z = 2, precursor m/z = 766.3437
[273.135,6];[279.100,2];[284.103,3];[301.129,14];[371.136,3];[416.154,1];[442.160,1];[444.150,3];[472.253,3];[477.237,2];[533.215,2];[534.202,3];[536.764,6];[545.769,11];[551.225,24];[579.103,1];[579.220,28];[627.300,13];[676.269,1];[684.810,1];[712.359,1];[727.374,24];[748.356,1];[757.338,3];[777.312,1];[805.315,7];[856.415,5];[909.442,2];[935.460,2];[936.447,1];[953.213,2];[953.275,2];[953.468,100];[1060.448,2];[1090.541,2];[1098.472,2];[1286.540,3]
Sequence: YDYHPEPGTPEAR, 99%
Modifications: none
Chemical formula: C68H94N18O23
Precursor error: -0.7 ppm
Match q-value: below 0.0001
Protein match: coproporphyrinogen oxidase (hemF, A0A7Y4IHD3)
Position in protein: 274-286
Protein's organism: Myxococcus xanthus
Stretches of unproven order: P7-T9, P10-E11, A12-R13
Marked peaks:
472.253  y4
727.374  y7
856.415  y8
953.468  y9
477.237  y9^2+
1090.541  y10
545.769  y10^2+
627.300  y11^2+
684.810  y12^2+
279.100  b2
442.160  b3
579.220  b4
676.269  b5
805.315  b6
1060.448  b9
1286.540  b11
935.460  y9-H2O
936.447  y9-NH3
536.764  y10-H2O^2+
551.225  a4
757.338  parent-H2O^2+
273.135  internal-YH-CO
301.129  internal-YH
416.154  internal-DYH

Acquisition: The analysed material came from Myxococcus xanthus. Conditions of this sample: material: cells; treatment: biotin 100 µM and cephalexin 35 µg/ml; time: 4 h; medium: 1% CTT liquid medium; extract: streptavidin enrichment of biotinylated proteins, on-bead tryptic digest. The digest was prepared with trypsin. MS instrument: Orbitrap Exploris 480 | fragmentation: HCD.